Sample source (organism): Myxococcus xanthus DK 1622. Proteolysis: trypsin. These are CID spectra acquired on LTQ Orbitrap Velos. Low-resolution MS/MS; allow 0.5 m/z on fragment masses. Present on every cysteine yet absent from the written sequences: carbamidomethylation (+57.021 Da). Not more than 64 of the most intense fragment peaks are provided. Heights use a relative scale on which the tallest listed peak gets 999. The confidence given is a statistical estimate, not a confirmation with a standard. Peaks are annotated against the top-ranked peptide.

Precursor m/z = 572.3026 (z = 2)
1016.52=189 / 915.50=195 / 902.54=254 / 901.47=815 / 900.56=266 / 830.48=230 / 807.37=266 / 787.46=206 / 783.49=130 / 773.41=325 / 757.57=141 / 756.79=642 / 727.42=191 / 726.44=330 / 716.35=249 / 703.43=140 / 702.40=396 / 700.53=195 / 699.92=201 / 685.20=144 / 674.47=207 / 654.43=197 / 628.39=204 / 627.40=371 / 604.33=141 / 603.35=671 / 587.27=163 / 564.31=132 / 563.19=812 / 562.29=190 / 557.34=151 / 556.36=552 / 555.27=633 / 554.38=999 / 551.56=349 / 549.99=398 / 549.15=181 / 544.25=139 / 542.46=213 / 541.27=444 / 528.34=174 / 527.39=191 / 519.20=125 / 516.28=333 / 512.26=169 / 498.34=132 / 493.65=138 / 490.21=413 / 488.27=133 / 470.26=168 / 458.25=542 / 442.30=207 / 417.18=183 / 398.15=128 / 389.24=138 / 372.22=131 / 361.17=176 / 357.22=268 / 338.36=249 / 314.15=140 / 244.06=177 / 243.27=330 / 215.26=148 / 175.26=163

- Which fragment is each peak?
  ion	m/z
y1	175.26
b2	243.27
b3	314.15
y3	361.17
b4	442.30
y4	490.21
b5	541.27
b5 13C	542.46
parent-H2O^2	563.19
y5	603.35
y5 13C	604.33
b6	654.43
y6	702.40
y6 13C	703.43
b7	783.49
y7	830.48
y8	901.47
y8 13C	902.54

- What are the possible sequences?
  LEAQVLEADR (confidence 99%)